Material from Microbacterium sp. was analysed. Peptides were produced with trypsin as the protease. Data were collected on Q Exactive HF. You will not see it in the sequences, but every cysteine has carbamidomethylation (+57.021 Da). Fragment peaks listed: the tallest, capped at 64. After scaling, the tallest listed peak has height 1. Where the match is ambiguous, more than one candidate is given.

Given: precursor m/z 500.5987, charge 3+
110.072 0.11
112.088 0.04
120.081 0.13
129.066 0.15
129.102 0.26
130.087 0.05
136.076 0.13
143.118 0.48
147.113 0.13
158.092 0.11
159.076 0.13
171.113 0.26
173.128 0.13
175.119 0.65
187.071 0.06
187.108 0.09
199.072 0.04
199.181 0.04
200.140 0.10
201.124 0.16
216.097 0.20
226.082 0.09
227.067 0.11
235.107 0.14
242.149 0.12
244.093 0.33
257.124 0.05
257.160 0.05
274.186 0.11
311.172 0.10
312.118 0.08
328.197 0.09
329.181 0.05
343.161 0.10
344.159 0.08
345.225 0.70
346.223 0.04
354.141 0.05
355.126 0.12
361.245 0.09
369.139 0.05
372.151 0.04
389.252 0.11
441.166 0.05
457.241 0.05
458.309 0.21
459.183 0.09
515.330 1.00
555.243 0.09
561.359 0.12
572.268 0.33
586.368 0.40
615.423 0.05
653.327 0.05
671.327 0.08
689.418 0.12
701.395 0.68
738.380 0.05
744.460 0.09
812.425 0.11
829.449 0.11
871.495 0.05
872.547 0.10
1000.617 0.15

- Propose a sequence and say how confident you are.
  LSQQDVQDAGIAVR
Conf.: confident, 99%
Lower-ranked matches: none close

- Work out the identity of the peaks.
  [(112.088, "imm(R-NH3)"), (129.066, "int AG"), (158.092, "y1-NH3"), (159.076, "int DA-CO"), (173.128, "a2"), (175.119, "y1"), (187.071, "int DA"), (201.124, "b2"), (216.097, "int SQ"), (242.149, "int AGI"), (244.093, "int QD"), (257.124, "int QQ"), (257.160, "y2-NH3"), (274.186, "y2"), (311.172, "b3-H2O"), (328.197, "y3-NH3"), (329.181, "b3"), (343.161, "int QDV"), (344.159, "int SQQ"), (345.225, "y3"), (372.151, "int QQD"), (457.241, "b4"), (458.309, "y4"), (459.183, "int SQQD"), (515.330, "y5"), (555.243, "b5-NH3"), (572.268, "b5"), (586.368, "y6"), (653.327, "b6-H2O"), (701.395, "y7"), (812.425, "y8-NH3"), (829.449, "y8")]
Probably co-isolated: VADNTGAKELLTIR, 3+, precursor 500.95. Ions: b2 171.113, y3 389.252, y5 615.423, y6 744.460, y9 1000.617